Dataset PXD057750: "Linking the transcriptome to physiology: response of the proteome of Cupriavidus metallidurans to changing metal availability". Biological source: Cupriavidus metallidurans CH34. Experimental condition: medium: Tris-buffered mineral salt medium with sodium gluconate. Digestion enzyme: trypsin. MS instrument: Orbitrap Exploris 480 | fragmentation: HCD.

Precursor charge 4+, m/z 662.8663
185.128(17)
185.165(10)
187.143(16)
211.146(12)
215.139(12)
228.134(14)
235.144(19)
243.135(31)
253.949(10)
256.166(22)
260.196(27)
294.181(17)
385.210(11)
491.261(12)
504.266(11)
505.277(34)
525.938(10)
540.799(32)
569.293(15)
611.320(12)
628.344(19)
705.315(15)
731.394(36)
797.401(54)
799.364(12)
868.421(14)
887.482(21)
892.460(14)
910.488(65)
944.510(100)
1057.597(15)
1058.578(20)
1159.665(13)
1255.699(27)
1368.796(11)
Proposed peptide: DPDKIVEIVAALEPTLGGVNLEDIK 0.99
Molecular formula: C118H198N28O40; Monoisotopic mass: 2647.4320 Da; Explained intensity: 74%; Cleavages seen: 12 of 24; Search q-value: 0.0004; Protein match: NADP-dependent fused malic enzyme oxidoreductase phosphotransacetylase (maeB, Q1LQ12); Residues: 131-155; Protein's organism: Cupriavidus metallidurans; Order not fixed by the main ion series: D1-I5, V6-E7, A11-E13, P14-T15, G18-V19, N20-L21, E22-D23, I24-K25
Peak identities: 185.128 = internal AL, 187.143 = internal TL-28, 215.139 = internal TL, 228.134 = internal NL, 243.135 = internal EI, 256.166 = internal AAL, 260.196 = y2, 385.210 = internal AALE, 504.266 = y4, 505.277 = b9^2+, 540.799 = b10^2+, 569.293 = b5, 628.344 = y12^2+, 731.394 = y6, 797.401 = b7, 887.482 = y8, 910.488 = b8, 944.510 = y9, 1057.597 = y10, 1255.699 = y12